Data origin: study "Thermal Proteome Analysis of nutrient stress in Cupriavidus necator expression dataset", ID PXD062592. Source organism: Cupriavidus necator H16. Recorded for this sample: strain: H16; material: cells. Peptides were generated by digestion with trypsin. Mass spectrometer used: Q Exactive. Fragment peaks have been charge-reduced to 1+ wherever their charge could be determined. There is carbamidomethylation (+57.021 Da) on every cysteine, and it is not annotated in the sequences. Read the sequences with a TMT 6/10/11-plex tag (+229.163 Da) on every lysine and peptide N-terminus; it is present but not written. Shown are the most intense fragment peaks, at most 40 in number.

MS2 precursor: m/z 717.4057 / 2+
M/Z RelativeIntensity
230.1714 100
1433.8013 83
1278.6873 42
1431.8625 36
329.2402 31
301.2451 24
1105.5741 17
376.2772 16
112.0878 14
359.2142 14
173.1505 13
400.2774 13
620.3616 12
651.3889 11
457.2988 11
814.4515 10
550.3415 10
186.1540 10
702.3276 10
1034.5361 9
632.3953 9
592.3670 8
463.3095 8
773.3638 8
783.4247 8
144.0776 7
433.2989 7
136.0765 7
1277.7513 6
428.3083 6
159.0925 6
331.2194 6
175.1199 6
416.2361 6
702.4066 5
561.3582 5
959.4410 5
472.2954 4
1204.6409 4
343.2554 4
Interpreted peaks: 136.0765 Y immonium | 230.1714 tag ion | 301.2451 a1 | 329.2402 b1 | 376.2772 y1 | 400.2774 b2 | 457.2988 b3 | 463.3095 y2 | 550.3415 y3 | 592.3670 a4 | 620.3616 b4 | 651.3889 y4 | 783.4247 b5 | 814.4515 y5 | 1034.5361 y7 | 1105.5741 y8 | 1433.8013 precursor
Best match: VAGYYTSSK 99%
Elemental formula: C60[13C]8H106N12[15N]2O19
Calculated monoisotopic mass: 1432.7968 Da
Cleavages seen: 8 of 8
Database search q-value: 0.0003
Protein match: sn-glycerol-3-phosphate-binding periplasmic protein UgpB (ugpB, Q0K995)
Location: 126-134
Species: Cupriavidus necator
Order not fixed by the main ion series: none